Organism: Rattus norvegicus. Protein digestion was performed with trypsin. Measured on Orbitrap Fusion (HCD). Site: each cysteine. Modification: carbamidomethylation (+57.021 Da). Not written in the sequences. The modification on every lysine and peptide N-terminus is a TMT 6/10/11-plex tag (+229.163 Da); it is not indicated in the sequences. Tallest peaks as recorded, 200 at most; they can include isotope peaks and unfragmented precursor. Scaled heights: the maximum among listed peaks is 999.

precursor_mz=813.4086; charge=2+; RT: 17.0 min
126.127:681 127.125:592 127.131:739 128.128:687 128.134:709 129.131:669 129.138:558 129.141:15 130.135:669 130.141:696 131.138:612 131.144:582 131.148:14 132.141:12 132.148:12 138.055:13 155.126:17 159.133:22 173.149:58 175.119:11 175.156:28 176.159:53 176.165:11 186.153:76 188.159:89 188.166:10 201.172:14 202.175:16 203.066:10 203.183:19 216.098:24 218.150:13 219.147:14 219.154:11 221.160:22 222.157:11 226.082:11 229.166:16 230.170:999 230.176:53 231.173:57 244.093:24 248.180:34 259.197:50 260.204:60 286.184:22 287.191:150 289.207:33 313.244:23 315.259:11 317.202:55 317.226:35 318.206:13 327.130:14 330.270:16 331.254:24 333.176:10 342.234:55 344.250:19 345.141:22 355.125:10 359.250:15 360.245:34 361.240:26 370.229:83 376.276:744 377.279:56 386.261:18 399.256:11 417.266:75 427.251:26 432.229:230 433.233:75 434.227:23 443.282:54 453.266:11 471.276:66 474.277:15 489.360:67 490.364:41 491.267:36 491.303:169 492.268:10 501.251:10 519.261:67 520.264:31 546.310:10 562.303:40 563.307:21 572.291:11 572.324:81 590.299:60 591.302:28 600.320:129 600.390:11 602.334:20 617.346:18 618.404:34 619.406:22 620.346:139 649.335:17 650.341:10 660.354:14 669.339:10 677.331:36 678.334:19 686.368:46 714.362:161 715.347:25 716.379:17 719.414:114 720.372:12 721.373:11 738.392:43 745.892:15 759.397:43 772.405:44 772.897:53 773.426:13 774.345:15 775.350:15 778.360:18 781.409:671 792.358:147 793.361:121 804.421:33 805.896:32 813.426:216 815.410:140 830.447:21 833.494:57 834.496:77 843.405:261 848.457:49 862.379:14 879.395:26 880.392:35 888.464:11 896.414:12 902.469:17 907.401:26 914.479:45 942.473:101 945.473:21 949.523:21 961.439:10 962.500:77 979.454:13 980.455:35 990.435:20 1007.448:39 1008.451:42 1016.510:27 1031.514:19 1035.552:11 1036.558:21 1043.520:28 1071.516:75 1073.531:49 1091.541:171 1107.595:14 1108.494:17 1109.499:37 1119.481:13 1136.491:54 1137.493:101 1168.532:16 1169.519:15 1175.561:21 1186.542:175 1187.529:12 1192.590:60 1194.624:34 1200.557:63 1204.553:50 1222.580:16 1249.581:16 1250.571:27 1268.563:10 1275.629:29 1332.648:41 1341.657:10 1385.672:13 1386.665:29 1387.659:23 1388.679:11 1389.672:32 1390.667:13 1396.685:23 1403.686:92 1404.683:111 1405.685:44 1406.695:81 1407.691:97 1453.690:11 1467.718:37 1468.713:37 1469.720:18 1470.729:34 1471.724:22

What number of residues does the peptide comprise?
10 residues long.

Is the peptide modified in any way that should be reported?
Yes, the peptide has oxidation on M2.

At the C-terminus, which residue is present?
Lysine, written K.

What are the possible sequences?
GM[Oxidation]TENEVEDK - secure

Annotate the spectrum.
ion	m/z
y1	376.276
y2	491.303
y3	620.346
y4	719.414
y5	848.457
y6	962.500
y7	1091.541
y8	1192.590
b1	287.191
b2	434.227
b5	778.360
b6	907.401
y1-NH3	359.250
y2-NH3	474.277
y3-H2O	602.334
y5-H2O	830.447
y6-NH3	945.473
y7-H2O	1073.531
y8-NH3	1175.561
y9-CH4SO	1275.629
b2-CH4SO	370.229
b3-CH4SO	471.276
b4-CH4SO	600.320
b5-CH4SO	714.362
b6-CH4SO	843.405
b7-CH4SO	942.473
b8-CH4SO	1071.516
b9-CH4SO	1186.542
a1	259.197
prec-CH4SO²⁺	781.409
internal TEN-H2O	327.130
internal TEN	345.141
cleaved tag	230.170
reporter	126.127
reporter	127.125
reporter	127.131
reporter	128.128
reporter	128.134
reporter	129.131
reporter	129.138
reporter	129.141
reporter	130.135
reporter	130.141
reporter	131.138
reporter	131.144
reporter	131.148
reporter isotope	132.141
reporter isotope	132.148
cleaved tag isotope	231.173
y1 isotope	377.279
Probably co-isolated: SDSASDSQEIK [z=2] - b2 432.229, y2 489.360, b3 519.261, b4 590.299, y3 618.404, b5 677.331, b6 792.358, y5 833.494, b7 879.395, b8 1007.448, y7 1035.552, b9 1136.491, b10 1249.581